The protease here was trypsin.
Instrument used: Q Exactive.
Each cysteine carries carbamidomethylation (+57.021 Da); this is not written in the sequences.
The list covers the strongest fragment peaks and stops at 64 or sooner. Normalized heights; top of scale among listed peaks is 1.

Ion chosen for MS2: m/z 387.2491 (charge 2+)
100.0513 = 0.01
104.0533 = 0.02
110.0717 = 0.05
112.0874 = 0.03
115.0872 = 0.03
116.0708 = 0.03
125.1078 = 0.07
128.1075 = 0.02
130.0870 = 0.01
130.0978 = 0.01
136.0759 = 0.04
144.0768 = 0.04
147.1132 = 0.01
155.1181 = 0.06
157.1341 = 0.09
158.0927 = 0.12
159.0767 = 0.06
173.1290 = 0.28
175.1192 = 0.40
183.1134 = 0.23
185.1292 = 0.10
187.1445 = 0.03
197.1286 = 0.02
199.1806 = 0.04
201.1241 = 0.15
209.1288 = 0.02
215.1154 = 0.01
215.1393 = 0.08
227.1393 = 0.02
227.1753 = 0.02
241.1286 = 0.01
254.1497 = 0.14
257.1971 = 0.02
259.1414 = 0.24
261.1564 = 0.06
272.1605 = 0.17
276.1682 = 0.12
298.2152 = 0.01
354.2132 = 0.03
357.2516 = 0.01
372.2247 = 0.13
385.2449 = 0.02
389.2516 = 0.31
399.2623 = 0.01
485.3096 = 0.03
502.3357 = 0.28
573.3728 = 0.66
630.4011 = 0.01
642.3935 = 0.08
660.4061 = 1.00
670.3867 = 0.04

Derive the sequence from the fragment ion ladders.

At charge 2+, a precursor m/z of 387.2491 gives a neutral mass of 772.484 Da.

y-ion ladder, read starting at the C-terminus, from H2O plus a proton (19.018):
y1 175.1192: +156.1014 = R
y2 276.1682: +101.0490 = T
y3 389.2516: +113.0834 = L/I
y4 502.3357: +113.0841 = L/I
y5 573.3728: +71.0371 = A
y6 660.4061: +87.0333 = S
From the final y ion to the whole peptide (MH+): 113.08 = L/I

Take a proton (1.007) as the start and read the b series from the N-terminus:
b2 201.1241: +200.1168 = possibly L/I + S, or T + V
b3 272.1605: +71.0364 = A
b4 385.2449: +113.0844 = L/I
Delta (MH+ - H2O - last b): 370.24 = an unresolved gap

LSALLTR is the matched peptide, and its calculated mass is 772.481 Da. Note that the steps do not separate L from I.

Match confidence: very strong, 99%
Labelled peaks: imm(R-NH3) at 112.0874, internal-AL-CO at 157.1341, y1-NH3 at 158.0927, internal-SA at 159.0767, a2 at 173.1290, y1 at 175.1192, b2-H2O at 183.1134, internal-AL at 185.1292, internal-LT-CO at 187.1445, internal-LT-H2O at 197.1286, internal-LL-CO at 199.1806, b2 at 201.1241, internal-LT at 215.1393, internal-LL at 227.1753, b3-H2O at 254.1497, y2-NH3 at 259.1414, b3 at 272.1605, y2 at 276.1682, internal-ALL at 298.2152, a4 at 357.2516, y3-NH3 at 372.2247, b4 at 385.2449, y3 at 389.2516, internal-ALLT at 399.2623, y4-NH3 at 485.3096, y4 at 502.3357, y5 at 573.3728, y6-H2O at 642.3935, y6 at 660.4061